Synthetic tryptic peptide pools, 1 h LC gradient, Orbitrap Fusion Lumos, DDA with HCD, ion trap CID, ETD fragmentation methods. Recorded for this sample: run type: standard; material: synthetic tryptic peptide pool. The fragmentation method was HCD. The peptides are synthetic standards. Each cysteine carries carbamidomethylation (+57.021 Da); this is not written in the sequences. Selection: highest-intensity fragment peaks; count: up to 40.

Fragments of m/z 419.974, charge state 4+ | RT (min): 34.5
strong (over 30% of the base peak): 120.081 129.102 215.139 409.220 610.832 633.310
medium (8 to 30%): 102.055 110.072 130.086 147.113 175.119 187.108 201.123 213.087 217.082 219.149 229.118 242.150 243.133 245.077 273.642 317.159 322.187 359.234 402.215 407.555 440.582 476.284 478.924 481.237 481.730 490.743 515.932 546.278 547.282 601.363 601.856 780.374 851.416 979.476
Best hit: LEDVKLQAFSHSFR - 99%
Modifications: none; Bond coverage: 11 of 13; Neutral mass: 1675.867 Da; Residues the ladder does not order: L1-E2, K5-L6
What each peak is:
175.119,y1
322.187,y2
409.220,y3
546.278,y4
273.642,y4^2+
633.310,y5
317.159,y5^2+
780.374,y6
851.416,y7
979.476,y8
610.832,y10^2+
407.555,y10^3+
440.582,y11^3+
478.924,y12^3+
243.133,b2
481.237,y8-18^2+
481.730,y8-17^2+
215.139,a2
217.082,internal ED-28
242.150,internal LQ
245.077,internal ED
102.055,Imm-E
110.072,Imm-H
120.081,Imm-F